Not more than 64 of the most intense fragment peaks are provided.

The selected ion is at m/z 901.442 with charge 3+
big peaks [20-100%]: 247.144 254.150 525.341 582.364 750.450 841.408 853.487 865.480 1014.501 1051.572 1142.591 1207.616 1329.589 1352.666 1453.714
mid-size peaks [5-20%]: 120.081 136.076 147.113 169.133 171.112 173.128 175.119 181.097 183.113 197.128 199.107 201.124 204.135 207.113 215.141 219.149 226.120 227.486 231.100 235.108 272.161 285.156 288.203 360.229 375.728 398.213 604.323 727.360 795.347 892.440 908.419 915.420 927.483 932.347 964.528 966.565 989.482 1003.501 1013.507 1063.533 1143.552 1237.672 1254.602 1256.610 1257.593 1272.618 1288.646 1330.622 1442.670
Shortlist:
- TEFTQGMILPTMN(deam)GESVDPAGPPALK (confidence 85%)
Modifications: deamidation on N13
Molecular formula: C118H188N28O40S2
Bond coverage: 12 of 25
Protein: Activator of 90 kDa heat shock protein ATPase homolog 1 (AHSA1, Q3T0G3)
Species: Bos taurus
Observed mass: 2701.304 Da
Residues whose order the peaks leave open: T1-E2, F3-M7, P10-M12, N13-E15, P19-A20, P22-L25
Peak annotations: imm(F) at 120.081, y1 at 147.113, internal PAG at 226.120, b2 at 231.100, y8^2 at 375.728, y5 at 525.341, y6 at 582.364, y8 at 750.450, b7 at 795.347, y17^2 at 841.408, y9 at 865.480, b8 at 908.419, y10 at 964.528, b9-18 at 1003.501, y11 at 1051.572, y14 at 1352.666

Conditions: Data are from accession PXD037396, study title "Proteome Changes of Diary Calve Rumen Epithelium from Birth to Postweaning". Species sampled: Bos taurus. Sample details: strain: Holstein; material: rumen epithelium. Enzyme: trypsin. MS2 spectra: HCD, acquired on Q Exactive HF.